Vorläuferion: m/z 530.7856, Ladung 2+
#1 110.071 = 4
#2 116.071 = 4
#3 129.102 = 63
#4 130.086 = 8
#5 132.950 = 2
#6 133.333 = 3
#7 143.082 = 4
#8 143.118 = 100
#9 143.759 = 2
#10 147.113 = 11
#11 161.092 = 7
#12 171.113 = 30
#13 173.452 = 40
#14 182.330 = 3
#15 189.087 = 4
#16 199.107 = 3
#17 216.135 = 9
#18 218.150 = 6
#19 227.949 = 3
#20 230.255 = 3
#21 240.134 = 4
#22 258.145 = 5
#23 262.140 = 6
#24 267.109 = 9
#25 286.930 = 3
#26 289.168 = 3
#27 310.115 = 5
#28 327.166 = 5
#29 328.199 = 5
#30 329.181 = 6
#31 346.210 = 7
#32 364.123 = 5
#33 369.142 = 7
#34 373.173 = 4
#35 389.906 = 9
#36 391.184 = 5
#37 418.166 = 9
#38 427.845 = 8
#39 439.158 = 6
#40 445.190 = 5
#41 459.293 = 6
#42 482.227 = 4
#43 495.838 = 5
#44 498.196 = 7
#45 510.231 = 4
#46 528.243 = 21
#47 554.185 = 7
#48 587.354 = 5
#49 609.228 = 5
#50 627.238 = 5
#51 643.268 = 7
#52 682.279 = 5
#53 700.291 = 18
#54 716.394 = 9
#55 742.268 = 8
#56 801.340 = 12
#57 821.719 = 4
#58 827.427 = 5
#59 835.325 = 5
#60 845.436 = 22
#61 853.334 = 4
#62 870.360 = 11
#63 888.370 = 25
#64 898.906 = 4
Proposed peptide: SKEEQIQAK
Assignment confidence: 0.50
Not ruled out: SKEEQLQAK - 0.50
Leucine and isoleucine cannot be told apart here.
Neutral mass: 1059.557 Da
Marked peaks (top candidate):
y1-H2O	129.102
y7	845.436
y1	147.113
y6	716.394
b2	216.135
y1-NH3	130.086
y3	346.210
y2	218.150
y3-NH3	329.181
y4	459.293
y5	587.354
b3-H2O	327.166
y7-H2O	827.427
y3-H2O	328.199
b2-NH3	199.107

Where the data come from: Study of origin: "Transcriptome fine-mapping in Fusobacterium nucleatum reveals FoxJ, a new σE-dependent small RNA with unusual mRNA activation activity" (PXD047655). The sample was prepared from Fusobacterium nucleatum subsp. nucleatum ATCC 23726. Conditions of this sample: strain: ATCC 23726; material: cells; genome: NZ_CP028109.1. Protease used: trypsin. Instrument: Orbitrap Fusion, HCD.